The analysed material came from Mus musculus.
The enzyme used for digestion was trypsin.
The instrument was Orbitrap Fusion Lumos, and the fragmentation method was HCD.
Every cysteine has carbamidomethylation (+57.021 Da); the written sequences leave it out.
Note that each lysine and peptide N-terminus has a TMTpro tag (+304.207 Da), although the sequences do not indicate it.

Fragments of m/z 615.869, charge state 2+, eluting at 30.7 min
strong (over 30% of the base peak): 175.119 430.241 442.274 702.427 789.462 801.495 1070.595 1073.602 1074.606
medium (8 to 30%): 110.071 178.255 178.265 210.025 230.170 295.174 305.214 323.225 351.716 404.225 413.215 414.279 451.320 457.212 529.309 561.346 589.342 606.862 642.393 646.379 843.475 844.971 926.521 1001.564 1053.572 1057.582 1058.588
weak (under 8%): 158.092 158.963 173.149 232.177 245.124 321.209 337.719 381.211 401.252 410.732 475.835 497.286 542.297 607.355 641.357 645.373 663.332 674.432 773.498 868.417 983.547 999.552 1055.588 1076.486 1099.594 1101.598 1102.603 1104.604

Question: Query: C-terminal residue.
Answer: Residue: arginine (R).

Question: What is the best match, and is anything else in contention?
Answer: HFIVPASR (prob. 99%)

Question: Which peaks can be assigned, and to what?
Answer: {"y1": 175.119, "y4": 430.241, "y5": 529.309, "y6": 642.393, "y7": 789.462, "b1": 442.274, "b2": 589.342, "b3": 702.427, "b4": 801.495, "b4++": 401.252, "y1-NH3": 158.092, "y2-NH3": 245.124, "y4-NH3": 413.215, "a1": 414.279, "a2": 561.346, "a3": 674.432, "a4": 773.498, "p-H2O++": 606.862, "p-NH3++": 607.355, "imm. H": 110.071, "cleaved tag": 305.214}

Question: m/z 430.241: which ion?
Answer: At m/z 430.241: y4, corresponding to the last 4 residues (PASR), charge 1+.

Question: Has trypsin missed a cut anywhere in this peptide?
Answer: No missed sites.

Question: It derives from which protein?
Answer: Centromere protein V (Cenpv, Q9CXS4), residues 161 to 168.

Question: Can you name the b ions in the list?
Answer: b1, b2, b3 and b4.